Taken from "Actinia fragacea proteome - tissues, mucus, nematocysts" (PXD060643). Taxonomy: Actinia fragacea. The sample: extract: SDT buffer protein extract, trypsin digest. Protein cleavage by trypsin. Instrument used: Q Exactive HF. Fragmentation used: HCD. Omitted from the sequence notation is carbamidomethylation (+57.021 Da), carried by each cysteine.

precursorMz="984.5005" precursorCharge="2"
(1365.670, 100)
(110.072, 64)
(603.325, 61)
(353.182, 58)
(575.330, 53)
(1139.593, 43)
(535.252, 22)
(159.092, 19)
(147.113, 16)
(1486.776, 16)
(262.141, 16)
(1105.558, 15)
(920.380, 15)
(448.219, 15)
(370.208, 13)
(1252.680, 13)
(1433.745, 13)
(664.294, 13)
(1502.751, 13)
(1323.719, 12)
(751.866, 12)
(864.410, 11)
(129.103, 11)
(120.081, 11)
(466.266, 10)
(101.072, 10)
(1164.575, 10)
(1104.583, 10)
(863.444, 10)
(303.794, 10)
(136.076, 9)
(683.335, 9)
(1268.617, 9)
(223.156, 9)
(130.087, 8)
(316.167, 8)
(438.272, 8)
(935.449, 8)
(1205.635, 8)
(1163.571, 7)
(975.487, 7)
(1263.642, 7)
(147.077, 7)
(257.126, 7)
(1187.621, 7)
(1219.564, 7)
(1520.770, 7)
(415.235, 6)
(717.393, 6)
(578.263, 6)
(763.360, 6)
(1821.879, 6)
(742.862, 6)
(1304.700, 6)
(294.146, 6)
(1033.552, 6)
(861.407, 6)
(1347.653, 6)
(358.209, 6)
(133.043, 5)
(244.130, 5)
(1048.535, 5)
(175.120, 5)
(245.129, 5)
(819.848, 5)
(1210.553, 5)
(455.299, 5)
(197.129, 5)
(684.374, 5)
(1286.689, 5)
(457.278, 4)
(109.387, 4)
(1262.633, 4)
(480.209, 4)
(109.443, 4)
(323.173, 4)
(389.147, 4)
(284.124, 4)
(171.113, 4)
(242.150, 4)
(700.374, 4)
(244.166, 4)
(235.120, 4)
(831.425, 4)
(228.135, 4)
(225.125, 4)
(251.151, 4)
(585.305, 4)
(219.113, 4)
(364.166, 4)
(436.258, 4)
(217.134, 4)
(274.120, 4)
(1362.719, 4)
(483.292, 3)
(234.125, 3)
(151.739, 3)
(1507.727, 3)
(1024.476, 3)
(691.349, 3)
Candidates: {"[Gln->pyro-Glu]-QIQLHPYGLATVESWDK": "99%"}
Modified residues: cyclisation to pyroglutamate on the N-terminus
Molecular formula: C91H134N22O27
Error: +3.8 ppm
Intensity explained: 67%
Bond coverage: 15 of 16
Stretches of unproven order: Q1-I2
Assignments: 147.113 [y1 +K], 262.141 [y2 +D], 448.219 [y3 +W], 535.252 [y4 +S], 664.294 [y5 +E], 763.360 [y6 +V], 864.410 [y7 +T], 935.449 [y8 +A], 1048.535 [y9 +L], 1105.558 [y10 +G], 1268.617 [y11 +Y], 1365.670 [y12 +P], 683.335 [y12(2+)], 751.866 [y13(2+) +H], 225.125 [b2 +[Gln->pyro-Glu]-QI], 353.182 [b3 +Q], 466.266 [b4 +L], 603.325 [b5 +H], 700.374 [b6 +P], 863.444 [b7 +Y], 1033.552 [b9 +GL], 1104.583 [b10 +A], 1205.635 [b11 +T], 1304.700 [b12 +V], 1433.745 [b13 +E], 1520.770 [b14 +S], 1821.879 [b16 +WD], 129.103 [y1-H2O], 130.087 [y1-NH3], 244.130 [y2-H2O], 1347.653 [y12-H2O], 742.862 [y13-H2O(2+)], 1187.621 [b11-H2O], 1286.689 [b12-H2O], 197.129 [a2], 438.272 [a4], 575.330 [a5], 975.487 [precursor-H2O(2+)], 171.113 [GL internal], 223.156 [LH-CO internal], 235.120 [HP internal], 242.150 [IQ internal], 251.151 [LH internal], 274.120 [SW internal], 389.147 [SWD internal], 101.072 [imm Q], 110.072 [imm H], 136.076 [imm Y], 159.092 [imm W]